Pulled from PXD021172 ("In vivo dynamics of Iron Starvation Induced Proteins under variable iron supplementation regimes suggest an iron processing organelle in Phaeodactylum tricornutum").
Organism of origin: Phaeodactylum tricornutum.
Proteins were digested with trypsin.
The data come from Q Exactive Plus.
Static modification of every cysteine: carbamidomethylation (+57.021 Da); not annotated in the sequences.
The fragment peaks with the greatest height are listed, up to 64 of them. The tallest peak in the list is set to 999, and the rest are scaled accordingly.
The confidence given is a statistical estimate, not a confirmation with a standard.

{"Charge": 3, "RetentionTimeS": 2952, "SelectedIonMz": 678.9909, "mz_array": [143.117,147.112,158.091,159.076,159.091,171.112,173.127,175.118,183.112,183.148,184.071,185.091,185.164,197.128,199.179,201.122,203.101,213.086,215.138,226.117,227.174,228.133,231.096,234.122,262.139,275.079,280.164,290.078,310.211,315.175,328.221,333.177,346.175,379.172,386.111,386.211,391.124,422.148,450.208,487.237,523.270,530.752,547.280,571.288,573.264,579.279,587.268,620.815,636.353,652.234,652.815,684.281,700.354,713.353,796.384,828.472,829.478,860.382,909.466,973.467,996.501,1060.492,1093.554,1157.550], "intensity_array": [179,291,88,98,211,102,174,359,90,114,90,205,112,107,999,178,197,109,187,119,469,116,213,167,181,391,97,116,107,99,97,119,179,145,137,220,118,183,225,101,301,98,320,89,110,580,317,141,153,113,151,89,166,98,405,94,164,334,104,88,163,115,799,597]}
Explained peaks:
y1-NH3	158.091
y1	175.118
a2	199.179
b2	227.174
b3-H2O	310.211
y3-CH4SO	315.175
b3	328.221
y3	379.172
y4-CH4SO	386.211
int TEC	391.124
int CNF	422.148
y4	450.208
y8^2	487.237
y5-CH4SO	523.270
y9^2	530.752
y10-CH4SO^2	547.280
int PSICI	571.288
y10^2	579.279
y5	587.268
y11-CH4SO^2	620.815
y6-CH4SO	636.353
y11^2	652.815
y6	700.354
y7-CH4SO	796.384
y7	860.382
y8-CH4SO	909.466
y8	973.467
y9-CH4SO	996.501
y9	1060.492
y10-CH4SO	1093.554
y10	1157.550
Call: LLTECNFPSICIHAGM(ox)R
Estimated probability: 99%
Chemical formula: C86H139N25O26S3; Theoretical neutral mass: 2033.9485 Da; Mass error: +1.2 ppm; Intensity explained: 62%; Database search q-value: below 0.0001; Protein: RNA helicase (helicase_5, B7GEM2); Precursor neutral mass: 2033.951 Da; Order not shown by the fragments: E4-N6, G15-M16